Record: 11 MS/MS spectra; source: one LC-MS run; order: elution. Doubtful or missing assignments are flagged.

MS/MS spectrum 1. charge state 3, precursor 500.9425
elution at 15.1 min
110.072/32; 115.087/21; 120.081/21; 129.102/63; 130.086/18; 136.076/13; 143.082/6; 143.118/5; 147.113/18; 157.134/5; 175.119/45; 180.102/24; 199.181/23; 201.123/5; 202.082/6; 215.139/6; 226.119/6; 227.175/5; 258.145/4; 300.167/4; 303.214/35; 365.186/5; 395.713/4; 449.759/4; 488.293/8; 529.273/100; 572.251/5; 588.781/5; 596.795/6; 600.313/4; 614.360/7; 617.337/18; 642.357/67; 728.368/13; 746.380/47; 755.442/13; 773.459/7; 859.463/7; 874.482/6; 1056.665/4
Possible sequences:
1. RAATEIIEQAN[+0.9840]KR (moderate)
2. RAATEIIEQ[+0.9840]ANKR (very weak)
The site of the modification is ambiguous.
Measured neutral mass: 1499.806 Da
Ion assignments, assuming the first:
int. AA-CO	115.09
int. AA	143.08
y1	175.12
int. II-CO	199.18
int. II	227.18
y2	303.21
b5	529.27
y5-NH3	600.31
a6	614.36
y5	617.34
b6	642.36
y6-H2O	728.37
y6	746.38
b7	755.44
y7	859.46

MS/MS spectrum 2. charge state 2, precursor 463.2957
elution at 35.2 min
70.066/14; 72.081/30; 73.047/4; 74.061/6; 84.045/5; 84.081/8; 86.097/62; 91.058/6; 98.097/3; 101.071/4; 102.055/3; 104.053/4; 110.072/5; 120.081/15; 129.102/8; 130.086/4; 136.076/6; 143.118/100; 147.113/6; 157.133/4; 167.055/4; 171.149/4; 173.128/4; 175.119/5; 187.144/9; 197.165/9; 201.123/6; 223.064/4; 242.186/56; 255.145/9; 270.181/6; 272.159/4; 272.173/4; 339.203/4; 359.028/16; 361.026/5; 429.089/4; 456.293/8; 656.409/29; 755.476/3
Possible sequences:
1. [+57.0215]-LVSIALPR (strong)
Elemental formula: C42H76N12O11 | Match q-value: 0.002 | Measured neutral mass: 924.577 Da
Ion assignments:
P immonium	70.07
V immonium	72.08
L/I immonium	86.10
a1	143.12
int. SI-CO	173.13
y1	175.12
int. SI	201.12
a2	242.19
y2-NH3	255.15
b2	270.18
int. SIA	272.16
y2	272.17
b3-H2O	339.20
y4	456.29
y6	656.41
y7	755.48

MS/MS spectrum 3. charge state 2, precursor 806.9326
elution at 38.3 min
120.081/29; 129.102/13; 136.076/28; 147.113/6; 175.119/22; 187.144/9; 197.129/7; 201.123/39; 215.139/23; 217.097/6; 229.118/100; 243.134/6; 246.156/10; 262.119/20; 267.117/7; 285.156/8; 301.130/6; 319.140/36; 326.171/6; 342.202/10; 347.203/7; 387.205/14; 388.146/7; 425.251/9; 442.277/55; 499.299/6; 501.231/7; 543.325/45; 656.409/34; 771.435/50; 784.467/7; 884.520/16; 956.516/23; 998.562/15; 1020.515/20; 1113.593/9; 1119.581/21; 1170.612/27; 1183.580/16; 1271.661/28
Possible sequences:
1. VEITGN[+0.9840]NIDITPGIR (very strong)
Elemental formula: C69H117N19O25 | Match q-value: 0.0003 | Measured neutral mass: 1611.851 Da
Ion assignments:
y1	175.12
int. IT-CO	187.14
int. IT-H2O	197.13
a2	201.12
int. IT	215.14
b2	229.12
int. EI	243.13
b3	342.20
int. TGN[+0.9840]N	388.15
y4-NH3	425.25
y4	442.28
y5	543.33
y6	656.41
y7	771.44
y8	884.52
y9	998.56
y10	1113.59
y11	1170.61
y12	1271.66

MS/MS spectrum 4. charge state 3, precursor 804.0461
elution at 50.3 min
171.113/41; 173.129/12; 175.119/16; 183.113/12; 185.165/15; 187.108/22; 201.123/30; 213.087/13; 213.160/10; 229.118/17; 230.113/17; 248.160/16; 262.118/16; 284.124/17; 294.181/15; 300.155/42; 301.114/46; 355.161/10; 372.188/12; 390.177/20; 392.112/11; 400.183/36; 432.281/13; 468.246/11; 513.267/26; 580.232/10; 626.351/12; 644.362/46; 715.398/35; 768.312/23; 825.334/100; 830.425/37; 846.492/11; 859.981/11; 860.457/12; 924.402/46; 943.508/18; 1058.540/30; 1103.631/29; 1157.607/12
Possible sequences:
1. GDQVIITQGDVMDIVGSTNC[+57.0215]MR picked at isotope +1 (strong)
Elemental formula: C97H165N29O36S3 | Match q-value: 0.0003 | Measured neutral mass: 2409.116 Da (M+1 peak)
Ion assignments:
y1	175.12
b3	301.11
a4	372.19
b4	400.18
b5	513.27
y4	580.23
b6	626.35
y6	768.31
y7	825.33
y8	924.40

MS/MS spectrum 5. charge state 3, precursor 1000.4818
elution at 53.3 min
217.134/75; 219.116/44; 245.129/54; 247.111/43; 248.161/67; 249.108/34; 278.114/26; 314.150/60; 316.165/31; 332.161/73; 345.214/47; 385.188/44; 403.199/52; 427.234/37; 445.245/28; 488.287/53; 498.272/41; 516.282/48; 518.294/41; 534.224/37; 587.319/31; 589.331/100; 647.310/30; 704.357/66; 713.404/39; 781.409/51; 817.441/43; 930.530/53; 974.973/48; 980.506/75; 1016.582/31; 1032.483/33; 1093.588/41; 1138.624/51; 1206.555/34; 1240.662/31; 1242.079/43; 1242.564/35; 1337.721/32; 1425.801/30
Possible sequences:
1. APFSLASFNN[+0.9840]GDYFEAQHALIDAGNVTK picked at isotope +1 (strong)
Elemental formula: C135H196N34O44 | Measured neutral mass: 2998.424 Da (M+1 peak)
Ion assignments:
int. PF-CO	217.13
int. PF	245.13
y2	248.16
int. PFS-H2O	314.15
b3	316.17
int. PFS	332.16
b4-H2O	385.19
b4	403.20
int. PFSL	445.25
a5	488.29
b5-H2O	498.27
b5	516.28
y5	518.29
b6	587.32
y6	589.33
y7	704.36
y8	817.44
y9	930.53
y18(2+)	974.97
y19(2+)	1032.48
y11	1138.62
y22(2+)	1206.56
y23(2+)	1242.08
y13	1337.72

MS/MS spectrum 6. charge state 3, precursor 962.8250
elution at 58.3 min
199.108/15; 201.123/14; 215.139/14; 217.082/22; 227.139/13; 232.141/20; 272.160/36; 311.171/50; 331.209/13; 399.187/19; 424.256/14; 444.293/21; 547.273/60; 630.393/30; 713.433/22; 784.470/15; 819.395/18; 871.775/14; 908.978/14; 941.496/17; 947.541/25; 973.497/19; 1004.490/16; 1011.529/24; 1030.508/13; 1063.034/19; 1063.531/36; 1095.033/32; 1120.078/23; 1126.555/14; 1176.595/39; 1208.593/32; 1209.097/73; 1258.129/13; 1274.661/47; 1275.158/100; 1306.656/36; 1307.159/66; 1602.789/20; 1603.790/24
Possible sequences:
1. GITPVNIEDELRGSYLDYAM[+15.9949]SVIVGR picked at isotope +3 (strong)
Elemental formula: C126H203N33O42S | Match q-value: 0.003 | Measured neutral mass: 2885.453 Da (M+3 peak)
Ion assignments:
y2	232.14
b3	272.16
int. PVN	311.17
y3	331.21
int. PVNI	424.26
y4	444.29
y6	630.39
y7-CH4SO	713.43
y8-CH4SO	784.47
y9	1011.53
y18(2+)	1030.51
y19-CH4SO(2+)	1063.03
y19-CH4SO(2+) 13C	1063.53
y19(2+)	1095.03
y10	1126.56
y21-CH4SO(2+)	1176.60
y21(2+)	1208.59
y21(2+) 13C	1209.10
y22(2+)	1258.13
y23-CH4SO(2+)	1274.66
y23-CH4SO(2+) 13C	1275.16
y23(2+)	1306.66
y23(2+) 13C	1307.16

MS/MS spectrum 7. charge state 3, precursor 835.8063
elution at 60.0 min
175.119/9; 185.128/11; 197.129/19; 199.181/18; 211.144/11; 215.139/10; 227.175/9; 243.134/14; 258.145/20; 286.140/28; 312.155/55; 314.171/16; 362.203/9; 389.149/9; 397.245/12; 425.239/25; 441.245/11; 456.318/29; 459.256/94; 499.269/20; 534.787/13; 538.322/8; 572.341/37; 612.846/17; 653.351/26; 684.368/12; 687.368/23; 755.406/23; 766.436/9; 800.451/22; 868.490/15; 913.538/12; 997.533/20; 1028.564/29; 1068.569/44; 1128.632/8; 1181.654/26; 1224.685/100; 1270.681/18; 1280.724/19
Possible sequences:
1. LKGDGAAAALEALVPVDIIDLPSQK picked at isotope +1 (very strong)
Elemental formula: C112H190N28O36 | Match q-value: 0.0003 | Measured neutral mass: 2504.397 Da (M+1 peak)
Ion assignments:
int. AL	185.13
int. VP	197.13
int. II-CO	199.18
int. LP	211.14
int. LE-CO	215.14
int. II	227.18
int. LE	243.13
y2-NH3	258.15
int. PVD	312.16
int. ALE	314.17
y3	362.20
int. PVDI	425.24
y4-H2O	441.25
y4	459.26
b11(2+)	499.27
b12(2+)	534.79
int. PVDII	538.32
y5	572.34
y11(2+)	612.85
int. PVDIID	653.35
b8	684.37
y6	687.37
b9	755.41
y7	800.45
b10	868.49
y8	913.54
b11	997.53
y9	1028.56
b12	1068.57
b13	1181.65
y11	1224.69
b14	1280.72

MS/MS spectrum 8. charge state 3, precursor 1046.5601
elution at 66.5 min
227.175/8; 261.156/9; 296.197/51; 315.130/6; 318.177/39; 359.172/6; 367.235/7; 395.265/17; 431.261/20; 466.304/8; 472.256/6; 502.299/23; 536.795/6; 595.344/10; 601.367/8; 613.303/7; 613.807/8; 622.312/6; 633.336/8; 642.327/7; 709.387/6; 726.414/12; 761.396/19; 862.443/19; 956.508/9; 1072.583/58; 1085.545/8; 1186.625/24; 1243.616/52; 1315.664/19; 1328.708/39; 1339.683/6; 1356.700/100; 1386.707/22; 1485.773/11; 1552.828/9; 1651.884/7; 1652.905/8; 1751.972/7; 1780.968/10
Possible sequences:
1. DLDRLLTEETGIPVVVAENPLTC[+57.0215]VALGGGK picked at isotope +1 (very strong)
Elemental formula: C136H230N36O46S | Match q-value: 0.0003 | Measured neutral mass: 3136.658 Da (M+1 peak)
Ion assignments:
int. LL	227.18
y3	261.16
int. PVV	296.20
int. AEN	315.13
y4	318.18
int. GIPV	367.24
int. PVVV	395.27
y5	431.26
int. PVVVA	466.30
y6	502.30
y11(2+)	536.80
int. PVVVAE	595.34
y7	601.37
b11-H2O(2+)	613.30
b11-H2O(2+) 13C	613.81
b11(2+)	622.31
int. PLTC[+57.0215]VA	642.33
b6-NH3	709.39
b6	726.41
y8	761.40
y9	862.44
b8	956.51
y11	1072.58
b9	1085.55
y12	1186.63
b11	1243.62
y13	1315.66
a12	1328.71
b12-NH3	1339.68
b12	1356.70
y14	1386.71
y15	1485.77
b14	1552.83
b15	1651.88
y18	1780.97

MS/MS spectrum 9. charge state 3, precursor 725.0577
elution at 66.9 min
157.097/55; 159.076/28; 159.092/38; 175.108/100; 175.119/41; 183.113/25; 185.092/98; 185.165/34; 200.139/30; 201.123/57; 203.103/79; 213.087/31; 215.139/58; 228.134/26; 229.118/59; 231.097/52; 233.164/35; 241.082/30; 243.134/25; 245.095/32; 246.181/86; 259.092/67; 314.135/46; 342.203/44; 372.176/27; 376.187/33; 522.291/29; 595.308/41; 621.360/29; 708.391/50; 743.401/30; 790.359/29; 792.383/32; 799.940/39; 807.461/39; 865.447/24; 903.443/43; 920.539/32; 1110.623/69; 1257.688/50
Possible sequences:
1. TTEEILDLFFDKVVFEVK picked at isotope +1 (strong)
Elemental formula: C103H158N20O31 | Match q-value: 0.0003 | Measured neutral mass: 2172.151 Da (M+1 peak)
Ion assignments:
a2	175.11
b2-H2O	185.09
b2	203.10
y2	246.18
b3-H2O	314.14
int. ILD	342.20
int. EEI	372.18
int. DLF	376.19
y4	522.29
y5	621.36
y12(2+)	743.40
y13(2+)	799.94
y9	1110.62
y10	1257.69

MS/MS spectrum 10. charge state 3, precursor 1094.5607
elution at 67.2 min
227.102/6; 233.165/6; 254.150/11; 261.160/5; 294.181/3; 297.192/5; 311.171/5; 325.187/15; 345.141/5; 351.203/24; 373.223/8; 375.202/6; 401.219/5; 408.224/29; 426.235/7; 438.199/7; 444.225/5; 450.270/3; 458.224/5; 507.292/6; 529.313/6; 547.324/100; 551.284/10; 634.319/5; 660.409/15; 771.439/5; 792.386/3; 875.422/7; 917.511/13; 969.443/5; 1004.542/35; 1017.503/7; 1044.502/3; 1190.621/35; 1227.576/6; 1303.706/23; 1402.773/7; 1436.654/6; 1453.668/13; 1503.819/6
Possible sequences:
1. FLNSLYTM[+15.9949]GPSPEPNITVLWSEQLPVGFK picked at isotope +1 (strong)
Elemental formula: C153H230N34O44S | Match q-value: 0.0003 | Measured neutral mass: 3280.660 Da (M+1 peak)
Ion assignments:
int. PE	227.10
a2	233.17
int. PVG	254.15
b2	261.16
y2	294.18
int. PNI	325.19
int. SEQ	345.14
y3	351.20
b3	375.20
int. PVGF	401.22
int. PNIT	426.24
int. PEPN	438.20
b4-H2O	444.23
y4	450.27
int. SEQL	458.22
y5	547.32
int. PEPNI	551.28
y6	660.41
y7-NH3	771.44
y8	917.51
b8-NH3	969.44
y9	1004.54
y10	1190.62
b11	1227.58
y11	1303.71
y12	1402.77
b13-NH3	1436.65
b13	1453.67
y13	1503.82

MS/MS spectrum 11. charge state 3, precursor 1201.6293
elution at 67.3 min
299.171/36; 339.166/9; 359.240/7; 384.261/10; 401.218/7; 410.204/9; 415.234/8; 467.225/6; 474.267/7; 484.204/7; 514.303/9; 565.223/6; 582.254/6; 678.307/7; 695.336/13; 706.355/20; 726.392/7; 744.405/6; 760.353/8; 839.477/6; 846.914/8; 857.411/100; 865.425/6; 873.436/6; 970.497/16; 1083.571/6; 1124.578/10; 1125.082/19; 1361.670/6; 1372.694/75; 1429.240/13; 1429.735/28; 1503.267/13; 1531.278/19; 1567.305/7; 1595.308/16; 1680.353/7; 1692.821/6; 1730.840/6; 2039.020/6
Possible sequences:
1. IQGIGAGFIPGNLDLTLIDRVEAVTSEDSIEMAR picked at isotope +2 (strong)
Elemental formula: C156H258N42O53S | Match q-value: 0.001 | Measured neutral mass: 3601.866 Da (M+2 peak)
Ion assignments:
b3	299.17
int. GFIP	415.23
y6	706.36
b8-H2O	726.39
b8	744.41
y14-NH3(2+)	760.35
b9-H2O	839.48
y15(2+)	846.91
y20(2+)	1124.58
y20(2+) 13C	1125.08
y25(2+)	1372.69
y26(2+)	1429.24
y26(2+) 13C	1429.74
y28(2+)	1531.28
y30(2+)	1595.31
y32(2+)	1680.35
y15	1692.82

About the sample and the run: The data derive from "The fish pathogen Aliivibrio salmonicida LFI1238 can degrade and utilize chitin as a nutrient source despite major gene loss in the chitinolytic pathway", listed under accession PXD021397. Taxon: Aliivibrio salmonicida LFI1238. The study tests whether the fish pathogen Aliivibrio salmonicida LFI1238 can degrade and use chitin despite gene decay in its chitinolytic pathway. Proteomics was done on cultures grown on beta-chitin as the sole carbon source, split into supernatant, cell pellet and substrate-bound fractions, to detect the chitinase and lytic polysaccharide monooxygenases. Sample conditions: strain: LFI1238; medium: minimal medium with 1% beta-chitin as sole carbon source; time: mid-exponential phase. enzyme=trypsin. How were the spectra acquired? On Q Exactive, using HCD.